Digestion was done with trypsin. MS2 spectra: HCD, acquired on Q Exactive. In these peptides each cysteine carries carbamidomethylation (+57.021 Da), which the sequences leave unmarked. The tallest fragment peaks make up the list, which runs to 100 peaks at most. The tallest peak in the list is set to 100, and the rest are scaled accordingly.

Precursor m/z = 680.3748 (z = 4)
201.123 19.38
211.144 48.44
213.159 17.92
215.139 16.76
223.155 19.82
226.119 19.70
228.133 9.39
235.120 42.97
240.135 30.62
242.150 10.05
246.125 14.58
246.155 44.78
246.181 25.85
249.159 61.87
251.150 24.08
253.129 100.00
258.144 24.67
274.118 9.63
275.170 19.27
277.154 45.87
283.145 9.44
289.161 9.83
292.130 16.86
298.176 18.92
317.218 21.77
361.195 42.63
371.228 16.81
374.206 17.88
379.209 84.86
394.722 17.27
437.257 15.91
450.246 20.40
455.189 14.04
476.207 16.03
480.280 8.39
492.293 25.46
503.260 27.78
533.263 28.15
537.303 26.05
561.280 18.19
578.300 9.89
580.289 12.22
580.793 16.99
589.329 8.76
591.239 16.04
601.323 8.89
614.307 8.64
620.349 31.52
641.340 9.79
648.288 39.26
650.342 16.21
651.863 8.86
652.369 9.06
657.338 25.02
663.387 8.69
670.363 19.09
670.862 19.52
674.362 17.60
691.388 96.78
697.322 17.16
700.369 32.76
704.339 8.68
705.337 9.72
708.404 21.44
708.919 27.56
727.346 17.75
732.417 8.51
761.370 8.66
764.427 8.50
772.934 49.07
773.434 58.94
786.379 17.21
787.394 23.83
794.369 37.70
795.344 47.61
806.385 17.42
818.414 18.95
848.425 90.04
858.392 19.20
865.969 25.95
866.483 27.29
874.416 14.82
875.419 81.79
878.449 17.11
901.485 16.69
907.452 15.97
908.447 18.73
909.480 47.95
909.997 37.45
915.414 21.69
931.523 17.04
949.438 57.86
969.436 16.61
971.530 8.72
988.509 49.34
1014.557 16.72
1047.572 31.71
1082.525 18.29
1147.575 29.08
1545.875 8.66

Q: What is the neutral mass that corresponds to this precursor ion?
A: Take the m/z, subtract 1.00728, multiply what remains by 4, and you get 2717.470 Da.

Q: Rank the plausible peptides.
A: LQHIQAPLSWELVRPHIYGYAVK (99%)

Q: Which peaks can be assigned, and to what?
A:
mz,ion
246.181,y2
317.218,y3
480.280,y4
537.303,y5
700.369,y6
1047.572,y9
651.863,y11^2
708.404,y12^2
772.934,y13^2
865.969,y14^2
909.480,y15^2
1014.557,y17^2
242.150,b2
379.209,b3
492.293,b4
620.349,b5
691.388,b6
394.722,b7^2
764.427,y13-NH3^2
361.195,b3-H2O
674.362,b6-NH3
971.530,b9-NH3
292.130,internal-GYA
298.176,internal-PLS
450.246,internal-HIQA
455.189,internal-YGYA
652.369,y11^2 isotope
773.434,y13^2 isotope